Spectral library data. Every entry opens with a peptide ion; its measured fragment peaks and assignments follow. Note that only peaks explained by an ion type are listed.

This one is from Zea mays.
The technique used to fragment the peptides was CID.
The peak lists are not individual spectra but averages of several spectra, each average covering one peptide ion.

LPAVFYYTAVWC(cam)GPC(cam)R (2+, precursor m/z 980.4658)
353.248 : 25 (a4)
381.242 : 58 (b4)
489.219 : 41 (y4)
500.318 : 25 (a5)
528.307 : 51 (b5)
578.288 : 27 (PAVFY internal)
649.244 : 48 (y5)
663.377 : 26 (a6)
691.373 : 67 (b6)
741.354 : 21 (PAVFYY internal)
835.324 : 100 (y6)
854.430 : 31 (b7)
923.908 : 23 (y15^2)
934.392 : 50 (y7)
1005.429 : 49 (y8)
1026.516 : 27 (b9)
1106.479 : 53 (y9)
1125.581 : 37 (b10)
1269.536 : 39 (y10)
1432.594 : 23 (y11)
Confidence: firm, 99%

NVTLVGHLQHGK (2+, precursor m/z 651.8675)
315.163 : 15 (b3)
410.242 : 17 (b4-H2O)
411.223 : 20 (b4-NH3)
438.243 : 12 (y8^2)
494.780 : 12 (y9^2)
495.278 : 15 (y9^2 13C)
527.313 : 9 (b5)
536.310 : 11 (y10-H2O^2)
541.287 : 8 (b10-H2O^2)
545.307 : 9 (y10^2)
582.329 : 31 (y5)
586.325 : 10 (y11-NH3^2)
594.844 : 10 (y11^2)
643.348 : 21 (precursor-NH3^2)
776.410 : 100 (y7)
875.476 : 48 (y8)
988.548 : 40 (y9)
989.564 : 27 (y9 13C)
1089.601 : 44 (y10)
1090.619 : 24 (y10 13C)
Confidence: firm, 99%

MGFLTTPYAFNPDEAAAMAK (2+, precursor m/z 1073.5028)
336.132 : 17 (b3)
402.210 : 22 (y4-H2O)
420.223 : 21 (y4)
532.250 : 17 (b5-H2O)
550.259 : 30 (b5)
562.296 : 10 (y6)
623.316 : 12 (a6)
633.300 : 99 (b6-H2O)
651.307 : 100 (b6)
748.324 : 12 (y14^2)
798.852 : 20 (y15^2)
799.367 : 10 (y15^2 13C)
806.372 : 10 (y8)
903.409 : 23 (y9)
982.466 : 14 (b9)
1017.451 : 19 (y10)
1164.526 : 10 (y11)
1235.568 : 21 (y12)
1495.676 : 15 (y14)
Confidence: firm, 99%